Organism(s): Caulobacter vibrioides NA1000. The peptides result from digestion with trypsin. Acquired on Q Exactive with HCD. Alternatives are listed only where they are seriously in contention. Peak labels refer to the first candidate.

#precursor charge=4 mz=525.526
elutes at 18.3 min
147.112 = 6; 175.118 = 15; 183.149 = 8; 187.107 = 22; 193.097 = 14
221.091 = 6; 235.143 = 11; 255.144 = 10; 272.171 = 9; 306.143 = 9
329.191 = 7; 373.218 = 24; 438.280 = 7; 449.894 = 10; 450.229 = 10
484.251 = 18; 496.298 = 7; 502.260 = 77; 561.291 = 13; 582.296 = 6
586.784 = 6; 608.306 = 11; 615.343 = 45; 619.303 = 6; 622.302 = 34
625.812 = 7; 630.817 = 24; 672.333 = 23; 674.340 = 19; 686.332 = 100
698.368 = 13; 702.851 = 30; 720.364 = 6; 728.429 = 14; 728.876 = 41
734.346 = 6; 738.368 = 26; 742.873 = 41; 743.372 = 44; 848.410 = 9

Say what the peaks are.
175.12 = y1; 272.17 = y2; 373.22 = y3; 502.26 = y4; 615.34 = y5; 728.43 = y6; 743.37 = b7; 586.78 = b11^2; 622.30 = b12^2; 686.33 = b13^2; 742.87 = b14^2; 255.14 = y2-17; 484.25 = y4-18; 329.19 = a3

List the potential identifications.
AREIASDDRTGAQLLETPR (0.99)

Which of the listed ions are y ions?
y1, y2, y3, y4, y5 and y6.

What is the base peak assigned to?
The peak at m/z 686.332 is b13^2: the first 13 residues (AREIASDDRTGAQ), charge 2+.

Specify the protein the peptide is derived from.
Arginine--tRNA ligase (argS, B8H4W0), residues 96 to 114.

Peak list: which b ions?
b7, b11, b12, b13 and b14.